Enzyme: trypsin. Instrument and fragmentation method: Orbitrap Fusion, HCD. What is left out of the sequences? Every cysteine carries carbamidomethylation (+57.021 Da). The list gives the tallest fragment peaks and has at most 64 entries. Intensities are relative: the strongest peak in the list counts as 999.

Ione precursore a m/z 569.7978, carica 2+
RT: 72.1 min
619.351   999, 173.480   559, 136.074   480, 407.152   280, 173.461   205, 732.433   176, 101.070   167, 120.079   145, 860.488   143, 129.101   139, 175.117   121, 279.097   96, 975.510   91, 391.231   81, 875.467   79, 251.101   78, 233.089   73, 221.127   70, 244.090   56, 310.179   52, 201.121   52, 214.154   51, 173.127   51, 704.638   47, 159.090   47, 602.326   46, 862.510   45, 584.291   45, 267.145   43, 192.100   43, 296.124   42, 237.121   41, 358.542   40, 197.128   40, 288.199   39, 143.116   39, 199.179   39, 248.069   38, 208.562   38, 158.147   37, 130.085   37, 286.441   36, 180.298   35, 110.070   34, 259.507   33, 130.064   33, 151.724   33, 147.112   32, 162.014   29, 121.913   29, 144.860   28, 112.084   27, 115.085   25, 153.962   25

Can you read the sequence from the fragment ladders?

The precursor appears at m/z 569.7978 with charge 2+; its neutral mass is 1137.581 Da.

y ladder, read from the C-terminal end, beginning with water plus a proton (19.018):
y1 175.117: +156.099 = R
y2 288.199: +113.082 = L/I
y 619.351: +331.152 = a gap that this step does not resolve
y 732.433: +113.082 = L/I
y 860.488: +128.055 = Q
y 975.510: +115.022 = D
Subtract the last y ion from the whole peptide (MH+): 163.08 = Y

Series: b; read from: N-terminus; start: a proton (1.007):
b2 279.097: +278.090 = a gap (could be D + Y, or F + M, or M + M(+15.99), in either order)
b3 407.152: +128.055 = Q

Combined: YDQL[gap 331.152]LR. These steps give only the mass of each gap. L = Leu or Ile.

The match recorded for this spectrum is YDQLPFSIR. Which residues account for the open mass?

Gap 331.152 -> PFS (331.153)
The peptide's calculated mass is 1137.582 Da.

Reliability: 99%
Matched peaks: y1 (175.117); y2 (288.199); y5 (619.351); y5^2+ (310.179); y6 (732.433); y7 (860.488); y8 (975.510); b2 (279.097); b3 (407.152); y5-NH3 (602.326); a2 (251.101); int SI-CO (173.127); int SI (201.121); int DQ (244.090); immonium Q (101.070); immonium R-NH3 (112.084); immonium F (120.079); immonium Y (136.074)